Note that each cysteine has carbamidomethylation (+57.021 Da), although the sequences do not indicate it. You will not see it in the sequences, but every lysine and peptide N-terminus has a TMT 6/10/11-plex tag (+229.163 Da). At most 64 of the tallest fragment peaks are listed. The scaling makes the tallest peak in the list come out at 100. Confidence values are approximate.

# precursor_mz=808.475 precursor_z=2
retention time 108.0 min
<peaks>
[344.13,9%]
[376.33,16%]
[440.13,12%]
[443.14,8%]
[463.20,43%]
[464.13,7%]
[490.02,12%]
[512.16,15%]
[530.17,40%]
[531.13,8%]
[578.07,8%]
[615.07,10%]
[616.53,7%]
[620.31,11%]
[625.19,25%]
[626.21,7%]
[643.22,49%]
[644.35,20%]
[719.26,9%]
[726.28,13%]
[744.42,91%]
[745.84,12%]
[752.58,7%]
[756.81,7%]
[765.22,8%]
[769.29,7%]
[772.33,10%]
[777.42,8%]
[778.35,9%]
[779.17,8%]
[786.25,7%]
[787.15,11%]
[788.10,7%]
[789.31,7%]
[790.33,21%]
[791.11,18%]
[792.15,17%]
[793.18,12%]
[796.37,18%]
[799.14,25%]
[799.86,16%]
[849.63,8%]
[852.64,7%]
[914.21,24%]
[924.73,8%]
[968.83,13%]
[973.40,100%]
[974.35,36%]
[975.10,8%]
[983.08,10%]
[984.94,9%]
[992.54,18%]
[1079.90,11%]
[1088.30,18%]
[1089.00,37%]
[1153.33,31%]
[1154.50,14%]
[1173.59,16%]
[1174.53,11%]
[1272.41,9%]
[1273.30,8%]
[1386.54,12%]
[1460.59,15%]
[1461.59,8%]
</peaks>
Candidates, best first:
1. NVSIPALNDSK (confident, 99%)
Modifications: only the fixed ones | Molecular formula: C65[13C]8H124N16[15N]2O22 | Monoisotopic mass: 1614.9347 Da | Explained intensity: 43% | Precursor neutral mass: 1614.935 Da | Residues the ladder does not order: P5-N8
Explained peaks: 344.13 -> b1, 376.33 -> y1, 443.14 -> b2, 463.20 -> y2, 464.13 -> y2 isotope, 512.16 -> b3-H2O, 530.17 -> b3, 531.13 -> b3 isotope, 578.07 -> y3, 625.19 -> b4-H2O, 643.22 -> b4, 644.35 -> b4 isotope, 973.40 -> y7, 974.35 -> y7 isotope, 1153.33 -> b9, 1154.50 -> b9 isotope, 1173.59 -> y9, 1174.53 -> y9 isotope, 1272.41 -> y10, 1273.30 -> y10 isotope

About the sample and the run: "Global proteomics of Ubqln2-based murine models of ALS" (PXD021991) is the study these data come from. The study's record names Homo sapiens and Mus musculus. The study asks how loss or mutation of the proteasome shuttle UBQLN2, linked to familial ALS/FTD, changes the proteome of mouse neural tissue. This dataset is one TMT10-plex of hippocampus from Ubqln2 knockout and wild-type littermate male mice. It was split into 12 high-pH reversed-phase fractions, each analysed by SPS-MS3. Sample details: material: hippocampus; tmt channels: Ubqln2 knockout and wild type littermates mixed; method: TMT10-plex SPS-MS3, Orbitrap Fusion; fraction: 11. Protein cleavage by trypsin. Acquired with CID fragmentation. Fragments were measured at unit resolution, so match them within 0.5 m/z.